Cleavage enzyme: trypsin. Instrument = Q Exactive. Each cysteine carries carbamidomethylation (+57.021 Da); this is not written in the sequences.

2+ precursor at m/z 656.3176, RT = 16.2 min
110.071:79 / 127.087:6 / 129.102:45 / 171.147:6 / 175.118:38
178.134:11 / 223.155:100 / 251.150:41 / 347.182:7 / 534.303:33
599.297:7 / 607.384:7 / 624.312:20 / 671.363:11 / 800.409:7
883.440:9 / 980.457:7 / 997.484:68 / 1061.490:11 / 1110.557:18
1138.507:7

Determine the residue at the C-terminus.
The residue is arginine (R).

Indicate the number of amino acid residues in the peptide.
10 residues long.

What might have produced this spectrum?
HINM[+15.9949]EHPYVR
ID confidence: 0.99

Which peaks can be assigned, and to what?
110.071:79 imm. H / 127.087:6 ? / 129.102:45 ? / 171.147:6 ? / 175.118:38 y1
178.134:11 ? / 223.155:100 a2 / 251.150:41 b2 / 347.182:7 b3-H2O / 534.303:33 y4
599.297:7 ? / 607.384:7 ? / 624.312:20 ? / 671.363:11 y5 / 800.409:7 y6
883.440:9 y7-CH4SO / 980.457:7 ? / 997.484:68 y8-CH4SO / 1061.490:11 y8 / 1110.557:18 ?
1138.507:7 ?